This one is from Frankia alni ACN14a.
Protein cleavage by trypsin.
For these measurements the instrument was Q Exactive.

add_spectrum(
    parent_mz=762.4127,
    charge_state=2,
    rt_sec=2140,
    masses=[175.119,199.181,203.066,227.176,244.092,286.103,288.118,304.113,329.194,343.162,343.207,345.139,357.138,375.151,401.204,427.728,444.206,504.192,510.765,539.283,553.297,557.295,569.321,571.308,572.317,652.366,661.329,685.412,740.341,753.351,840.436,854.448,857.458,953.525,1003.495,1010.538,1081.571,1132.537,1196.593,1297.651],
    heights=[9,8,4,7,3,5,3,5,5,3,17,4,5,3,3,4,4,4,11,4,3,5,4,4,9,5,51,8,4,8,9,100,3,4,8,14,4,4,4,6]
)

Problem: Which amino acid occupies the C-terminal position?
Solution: Arginine [R].

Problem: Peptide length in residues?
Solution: Peptide length = 15 residues.

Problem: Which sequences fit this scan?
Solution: LLTDAGVPNAPAQTR
Match probability: 0.99

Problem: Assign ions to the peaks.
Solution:
y8 854.448
y10 1010.538
y1 175.119
y5 572.317
a2 199.181
b2 227.176
y13 1297.651
b7-H2O 652.366
y9 953.525
y11 1081.571
int. TDAG 345.139
b6 571.308
y8(2+) 427.728
y12 1196.593
int. TDA 288.118
int. LTDA 401.204
int. DAG 244.092
b6-H2O 553.297
int. DAGV 343.162

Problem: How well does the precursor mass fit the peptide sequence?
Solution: That is an error of +0.3 ppm, since the calculated m/z is 762.4125.

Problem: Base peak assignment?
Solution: The peak at m/z 854.448 belongs to y8, i.e. the last 8 residues (PNAPAQTR), charge 1+.

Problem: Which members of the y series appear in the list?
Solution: y1, y5, y8, y9, y10, y11, y12 and y13.